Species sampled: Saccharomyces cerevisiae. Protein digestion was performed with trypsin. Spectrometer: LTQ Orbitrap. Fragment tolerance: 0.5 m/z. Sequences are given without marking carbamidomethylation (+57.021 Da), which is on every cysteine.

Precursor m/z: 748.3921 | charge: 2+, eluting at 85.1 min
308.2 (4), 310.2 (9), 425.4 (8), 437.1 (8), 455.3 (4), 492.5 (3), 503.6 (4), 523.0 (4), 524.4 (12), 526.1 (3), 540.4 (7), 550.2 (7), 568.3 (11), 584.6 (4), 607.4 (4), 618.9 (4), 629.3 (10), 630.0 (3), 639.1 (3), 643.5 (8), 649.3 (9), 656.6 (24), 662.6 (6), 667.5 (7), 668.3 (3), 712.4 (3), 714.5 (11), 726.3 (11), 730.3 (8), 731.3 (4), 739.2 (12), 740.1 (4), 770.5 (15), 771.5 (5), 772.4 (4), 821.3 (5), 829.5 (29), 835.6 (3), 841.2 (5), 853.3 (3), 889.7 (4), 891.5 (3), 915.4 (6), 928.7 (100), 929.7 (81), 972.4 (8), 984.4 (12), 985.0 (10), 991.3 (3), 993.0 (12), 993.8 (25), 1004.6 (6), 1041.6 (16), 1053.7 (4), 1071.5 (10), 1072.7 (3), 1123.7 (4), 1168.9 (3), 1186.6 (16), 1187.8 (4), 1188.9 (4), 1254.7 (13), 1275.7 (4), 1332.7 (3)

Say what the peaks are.
643.5 y5, 714.5 y6, 829.5 y7, 928.7 y8, 1041.6 y9, 1275.7 y11, 1332.7 y12, 308.2 b3, 455.3 b4, 568.3 b5, 667.5 b6, 835.6 b8-H2O, 540.4 a5, 668.3 b6 isotope

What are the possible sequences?
YGSFIVDALVDYK[+6.0201]
Estimated confidence: very high

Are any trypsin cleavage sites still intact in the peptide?
It has none.

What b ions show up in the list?
b3, b4, b5 and b6.

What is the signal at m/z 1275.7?
At m/z 1275.7 the ion is y11, which denotes the last 11 residues (SFIVDALVDYK), charge 1+.

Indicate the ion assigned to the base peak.
The signal at m/z 928.7 corresponds to y8, namely the last 8 residues (VDALVDYK), charge 1+.